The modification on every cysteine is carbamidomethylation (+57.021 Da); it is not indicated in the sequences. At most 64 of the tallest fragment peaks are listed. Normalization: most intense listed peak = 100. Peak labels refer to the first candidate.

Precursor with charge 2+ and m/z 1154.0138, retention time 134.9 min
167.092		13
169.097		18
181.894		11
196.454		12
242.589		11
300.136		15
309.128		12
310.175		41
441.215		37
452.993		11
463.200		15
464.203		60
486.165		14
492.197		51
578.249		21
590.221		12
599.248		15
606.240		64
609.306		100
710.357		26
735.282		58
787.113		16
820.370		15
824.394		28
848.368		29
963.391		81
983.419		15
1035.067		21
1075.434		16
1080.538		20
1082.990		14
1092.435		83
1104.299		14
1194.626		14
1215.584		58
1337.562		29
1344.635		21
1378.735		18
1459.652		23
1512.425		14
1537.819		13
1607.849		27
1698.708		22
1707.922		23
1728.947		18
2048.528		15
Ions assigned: y2 = 310.175 | y3 = 441.215 | y5 = 609.306 | y7 = 824.394 | y10 = 1215.584 | y11 = 1344.635 | y12 = 1459.652 | b4 = 492.197 | b5 = 606.240 | b6 = 735.282 | b7 = 848.368 | b8 = 963.391 | b9 = 1092.435 | b14 = 1698.708 | a4 = 464.203 | a5 = 578.249 | a7 = 820.370 | internal PA = 169.097 | internal PAM = 300.136 | internal GHN = 309.128 | internal PAMY = 463.200
Putative peptide: [-17.0265]-QWGHNELDEPFFTNPAMYK (99%)
Modifications: cyclisation to pyroglutamate on the N-terminus
Chemical formula: C107H143N25O31S
Matched intensity: 67%
Bonds covered: 10 of 18
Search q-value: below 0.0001
Measured neutral mass: 2306.013 Da
Stretches of unproven order: Q1-H4, P10-F12, T13-N14, P15-A16, Y18-K19

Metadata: The sample analysed here came from Dicentrarchus labrax. Digestion of the proteins employed trypsin. The peptides were measured on Q Exactive.